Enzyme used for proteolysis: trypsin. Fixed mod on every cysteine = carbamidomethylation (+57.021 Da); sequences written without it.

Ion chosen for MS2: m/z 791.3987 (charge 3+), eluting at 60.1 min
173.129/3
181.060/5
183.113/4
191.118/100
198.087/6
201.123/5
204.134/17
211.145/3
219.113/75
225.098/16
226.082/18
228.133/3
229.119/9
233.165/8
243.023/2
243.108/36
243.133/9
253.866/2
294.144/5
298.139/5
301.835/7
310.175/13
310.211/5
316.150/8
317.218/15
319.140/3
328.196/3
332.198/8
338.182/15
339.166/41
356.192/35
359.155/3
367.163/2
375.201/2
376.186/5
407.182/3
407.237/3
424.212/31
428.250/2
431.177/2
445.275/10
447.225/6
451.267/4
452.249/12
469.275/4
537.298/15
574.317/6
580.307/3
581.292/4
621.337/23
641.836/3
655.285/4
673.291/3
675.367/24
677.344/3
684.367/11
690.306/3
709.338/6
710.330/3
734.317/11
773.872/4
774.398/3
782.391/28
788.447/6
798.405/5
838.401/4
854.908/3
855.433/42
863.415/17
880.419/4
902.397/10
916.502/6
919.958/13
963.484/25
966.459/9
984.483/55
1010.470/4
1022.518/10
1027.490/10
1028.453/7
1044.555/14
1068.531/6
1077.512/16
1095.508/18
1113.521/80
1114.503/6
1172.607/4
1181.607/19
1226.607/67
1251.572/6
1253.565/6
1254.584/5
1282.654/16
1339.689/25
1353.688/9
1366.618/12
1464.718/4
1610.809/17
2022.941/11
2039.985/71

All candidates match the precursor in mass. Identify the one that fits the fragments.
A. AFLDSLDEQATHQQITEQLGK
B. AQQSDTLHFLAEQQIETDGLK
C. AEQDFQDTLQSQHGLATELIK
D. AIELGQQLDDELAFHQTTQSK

A, sequence AFLDSLDEQATHQQITEQLGK. The counts of b and y ions that match are 21 for A, 3 for B, 2 for C and 1 for D.

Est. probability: 99%
Identified fragments: y2 at 204.134; y3 at 317.218; y4 at 445.275; y5 at 574.317; y6 at 675.367; y6(2+) at 338.182; y7 at 788.447; y8 at 916.502; y9 at 1044.555; y10 at 1181.607; y11 at 1282.654; y11(2+) at 641.836; y12 at 1353.688; y12(2+) at 677.344; y14 at 1610.809; y15(2+) at 863.415; y16(2+) at 919.958; y17(2+) at 963.484; y19(2+) at 1077.512; b2 at 219.113; b3 at 332.198; b4 at 447.225; b20(2+) at 1113.521; y4-NH3 at 428.250; y13-NH3 at 1464.718; y15-NH3(2+) at 854.908; y18-H2O at 2022.941; y19-H2O(2+) at 1068.531; a2 at 191.118; internal-LDS-H2O at 298.139; internal-LDS at 316.150; internal-TEQ at 359.155; internal-FLD at 376.186; internal-DSLD at 431.177
Probably co-isolated: QNLLEEGNFINYK [z=2] - b2 at 243.108; y2 at 310.175; b3 at 356.192; b4 at 469.275; y4 at 537.298; y5 at 684.367; y6 at 798.405; y7 at 855.433; y11 at 1339.689